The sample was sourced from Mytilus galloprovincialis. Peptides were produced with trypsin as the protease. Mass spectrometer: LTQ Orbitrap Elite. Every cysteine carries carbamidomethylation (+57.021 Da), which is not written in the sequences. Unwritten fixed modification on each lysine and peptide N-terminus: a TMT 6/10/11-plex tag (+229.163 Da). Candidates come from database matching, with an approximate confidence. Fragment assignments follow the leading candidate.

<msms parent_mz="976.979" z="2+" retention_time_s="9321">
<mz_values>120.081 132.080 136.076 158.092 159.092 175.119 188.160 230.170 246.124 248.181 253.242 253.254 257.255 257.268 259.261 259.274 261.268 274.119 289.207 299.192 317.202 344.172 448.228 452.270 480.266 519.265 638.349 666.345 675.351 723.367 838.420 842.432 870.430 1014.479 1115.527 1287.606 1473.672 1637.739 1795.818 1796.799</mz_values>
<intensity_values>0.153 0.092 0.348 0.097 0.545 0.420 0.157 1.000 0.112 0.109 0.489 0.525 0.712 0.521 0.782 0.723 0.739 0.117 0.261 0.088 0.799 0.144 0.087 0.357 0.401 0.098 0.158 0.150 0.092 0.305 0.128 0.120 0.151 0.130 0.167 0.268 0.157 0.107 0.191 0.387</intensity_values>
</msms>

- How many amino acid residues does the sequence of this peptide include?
  15 residues in total.

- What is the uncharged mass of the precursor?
  Mass (neutral) 1951.943 Da, computed as (m/z − 1.00728) × 2.

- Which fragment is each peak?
  175.119: y(1) +R, 448.228: y(3) +SW, 519.265: y(4) +A, 675.351: y(6) +GV, 838.420: y(7) +Y, 1287.606: y(12), 1473.672: y(13) +W, 317.202: b(1) +S, 480.266: b(2) +Y, 666.345: b(3) +W, 723.367: b(4) +G, 870.430: b(5) +F, 1014.479: b(7) +SG, 1115.527: b(8) +T, 158.092: y(1)-NH3, 344.172: y(2)-NH3, 289.207: a(1), 452.270: a(2), 638.349: a(3), 842.432: a(5), 246.124: internal SW-CO, 274.119: internal SW, 120.081: immonium F, 136.076: immonium Y, 159.092: immonium W, 230.170: tag ion

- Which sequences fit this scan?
  SYWGFSGTYGVASWR (prob. 99%)